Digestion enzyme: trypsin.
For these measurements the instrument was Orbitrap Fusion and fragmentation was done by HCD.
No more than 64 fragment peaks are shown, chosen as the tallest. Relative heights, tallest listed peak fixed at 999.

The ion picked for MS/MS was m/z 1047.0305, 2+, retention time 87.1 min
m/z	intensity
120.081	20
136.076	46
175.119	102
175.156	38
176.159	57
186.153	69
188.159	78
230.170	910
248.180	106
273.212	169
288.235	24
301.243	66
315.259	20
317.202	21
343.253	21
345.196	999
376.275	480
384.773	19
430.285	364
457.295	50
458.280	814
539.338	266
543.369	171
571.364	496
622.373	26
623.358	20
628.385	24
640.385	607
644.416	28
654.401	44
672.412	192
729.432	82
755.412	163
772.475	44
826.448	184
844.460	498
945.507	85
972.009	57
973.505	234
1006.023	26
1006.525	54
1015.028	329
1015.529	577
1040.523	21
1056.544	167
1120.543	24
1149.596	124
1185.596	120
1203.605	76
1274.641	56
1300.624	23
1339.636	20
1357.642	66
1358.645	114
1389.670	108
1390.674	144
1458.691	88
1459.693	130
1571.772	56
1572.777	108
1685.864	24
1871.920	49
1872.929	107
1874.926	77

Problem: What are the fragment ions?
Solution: [(345.196, "b1"), (230.170, "tag ion"), (458.280, "b2"), (640.385, "y3"), (1015.529, "precursor-64^2+i"), (844.460, "b6"), (571.364, "b3"), (376.275, "y1"), (430.285, "a2"), (1015.028, "precursor-64^2"), (539.338, "y2"), (973.505, "b7"), (672.412, "b4"), (826.448, "y5"), (543.369, "a3"), (1056.544, "b8-64"), (755.412, "y4"), (1390.674, "b11-64+i"), (1459.693, "y11-64+i"), (1185.596, "y8-64"), (1389.670, "b11-64"), (1458.691, "y11-64"), (945.507, "a7"), (729.432, "b5"), (1203.605, "b9-64"), (1357.642, "y10-64"), (1571.772, "y12-64"), (1274.641, "b10-64"), (136.076, "Y immonium"), (654.401, "b4-18"), (644.416, "a4"), (622.373, "y3-18"), (1120.543, "b8"), (1300.624, "y9-64"), (317.202, "a1"), (120.081, "F immonium"), (623.358, "y3-17")]

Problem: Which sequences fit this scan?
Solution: [+229.1629]-DIITGDEM[+15.9949]FADTYK[+229.1629]
Assignment confidence: 99%

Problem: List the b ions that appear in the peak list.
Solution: b1, b2, b3, b4, b5, b6, b7 and b8.

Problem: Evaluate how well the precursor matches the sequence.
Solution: Calculated m/z: 1047.0293; error: +1.2 ppm.

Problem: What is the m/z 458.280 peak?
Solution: The peak at m/z 458.280 comes from b2, that is, the first 2 residues (DI), charge 1+.

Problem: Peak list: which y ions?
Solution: y1, y2, y3, y4 and y5.